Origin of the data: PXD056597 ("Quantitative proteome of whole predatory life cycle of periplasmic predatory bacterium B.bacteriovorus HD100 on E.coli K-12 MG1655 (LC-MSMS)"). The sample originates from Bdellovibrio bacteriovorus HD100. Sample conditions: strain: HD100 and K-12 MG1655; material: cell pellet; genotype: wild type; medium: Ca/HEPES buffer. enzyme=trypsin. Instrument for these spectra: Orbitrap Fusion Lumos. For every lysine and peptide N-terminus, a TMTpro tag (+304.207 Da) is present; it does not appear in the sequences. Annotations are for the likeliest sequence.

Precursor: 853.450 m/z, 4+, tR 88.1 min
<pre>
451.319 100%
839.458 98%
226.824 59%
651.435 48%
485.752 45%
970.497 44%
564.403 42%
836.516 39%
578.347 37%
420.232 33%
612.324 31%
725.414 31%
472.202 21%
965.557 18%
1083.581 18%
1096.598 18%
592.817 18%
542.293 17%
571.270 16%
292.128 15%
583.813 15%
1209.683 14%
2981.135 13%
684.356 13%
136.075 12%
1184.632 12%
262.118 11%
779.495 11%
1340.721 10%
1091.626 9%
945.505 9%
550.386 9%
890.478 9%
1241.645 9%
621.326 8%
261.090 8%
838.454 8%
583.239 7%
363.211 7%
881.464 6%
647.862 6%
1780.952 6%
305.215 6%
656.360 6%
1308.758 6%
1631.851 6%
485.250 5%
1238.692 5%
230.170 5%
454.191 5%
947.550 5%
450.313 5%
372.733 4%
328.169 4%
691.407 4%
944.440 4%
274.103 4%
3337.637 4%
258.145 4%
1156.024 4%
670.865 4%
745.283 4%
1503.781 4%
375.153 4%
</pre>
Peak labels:
y1	451.319
y2	564.403
y3	651.435
y4	779.495
y5	836.516
y6	965.557
y7	1096.598
y8	1209.683
y9	1308.758
y14++	890.478
b3	578.347
b4	725.414
b5	839.458
b6	970.497
b7	1083.581
b8	1184.632
b9	1241.645
b10	1340.721
b11	1503.781
b12	1631.851
y6-H2O	947.550
y14-H2O++	881.464
y15-H2O++	945.505
internal-TGV	258.145
internal-ME	261.090
internal-FN	262.118
internal-SGE	274.103
internal-YQ	292.128
internal-TSGE	375.153
internal-PTSGE	472.202
internal-PTSGEV	571.270
imm Y	136.075
tag ion	305.215
Proposed peptide: TTAFNMLTGVYQPTSGEVLMEGQSLK - 99%
Modifications: only the fixed ones
Molecular formula: C138[13C]14H246N32[15N]4O47S2
Intensity explained: 65%
Organism: Bdellovibrio bacteriovorus
Order taken from the database: T1-A3, P13-E17